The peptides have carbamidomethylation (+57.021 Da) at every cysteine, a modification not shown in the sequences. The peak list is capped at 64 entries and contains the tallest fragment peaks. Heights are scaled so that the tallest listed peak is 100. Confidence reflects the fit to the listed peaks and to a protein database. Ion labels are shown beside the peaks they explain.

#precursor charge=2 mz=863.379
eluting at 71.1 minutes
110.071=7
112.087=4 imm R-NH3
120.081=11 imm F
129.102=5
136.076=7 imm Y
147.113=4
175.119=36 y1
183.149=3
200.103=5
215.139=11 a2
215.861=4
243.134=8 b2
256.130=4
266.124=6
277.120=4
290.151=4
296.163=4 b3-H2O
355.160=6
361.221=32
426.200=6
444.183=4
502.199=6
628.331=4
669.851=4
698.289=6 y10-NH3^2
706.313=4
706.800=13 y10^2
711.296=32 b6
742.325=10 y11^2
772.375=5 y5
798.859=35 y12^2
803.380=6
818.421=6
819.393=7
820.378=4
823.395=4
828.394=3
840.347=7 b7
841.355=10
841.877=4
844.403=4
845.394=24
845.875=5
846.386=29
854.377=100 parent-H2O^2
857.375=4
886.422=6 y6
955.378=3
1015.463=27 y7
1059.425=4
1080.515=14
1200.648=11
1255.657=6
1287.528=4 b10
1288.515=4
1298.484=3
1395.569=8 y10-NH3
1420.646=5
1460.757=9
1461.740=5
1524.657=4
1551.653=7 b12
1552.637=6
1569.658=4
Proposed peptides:
1) ELAPYDENWFYTR + a sodium ion in place of a proton (+21.982 Da) (site open)	0.90
Protein: Small ribosomal subunit protein eS19 (Rps19, Q9CZX8); Species: Mus musculus; Precursor neutral mass: 1724.743 Da

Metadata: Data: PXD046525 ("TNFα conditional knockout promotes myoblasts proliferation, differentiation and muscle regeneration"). Taxon: Mus musculus. Recorded for this sample: material: primary myoblasts; genotype: floxed control (Tnf flox); time: 2 days differentiation; extract: nuclear protein fraction. Peptides were produced with trypsin as the protease. The fragmentation method was HCD, and the measurements were made on Orbitrap Exploris 480.